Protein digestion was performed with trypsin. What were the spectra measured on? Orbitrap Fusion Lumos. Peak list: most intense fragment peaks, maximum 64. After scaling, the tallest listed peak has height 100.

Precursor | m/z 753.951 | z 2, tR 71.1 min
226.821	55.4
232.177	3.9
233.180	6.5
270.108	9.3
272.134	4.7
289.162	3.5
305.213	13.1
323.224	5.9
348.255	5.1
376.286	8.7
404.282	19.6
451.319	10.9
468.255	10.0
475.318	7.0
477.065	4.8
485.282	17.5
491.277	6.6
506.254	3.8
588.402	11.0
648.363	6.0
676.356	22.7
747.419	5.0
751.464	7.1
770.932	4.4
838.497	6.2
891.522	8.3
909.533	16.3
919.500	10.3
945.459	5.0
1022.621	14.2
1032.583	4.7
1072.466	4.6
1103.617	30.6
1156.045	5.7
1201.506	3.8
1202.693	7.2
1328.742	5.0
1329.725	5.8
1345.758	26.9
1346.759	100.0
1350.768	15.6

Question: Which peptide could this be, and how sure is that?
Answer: (tmtpro)-VALYSAIPVNR
Chance of being right: 0.99
Not ruled out: n/a

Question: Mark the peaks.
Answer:
289.162  y2
485.282  y4
919.500  y8
1032.583  y9
1103.617  y10
404.282  b1
475.318  b2
588.402  b3
751.464  b4
838.497  b5
909.533  b6
1022.621  b7
272.134  y2-NH3
468.255  y4-NH3
891.522  b6-H2O
376.286  a1
305.213  cleaved tag

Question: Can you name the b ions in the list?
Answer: b1, b2, b3, b4, b5, b6 and b7.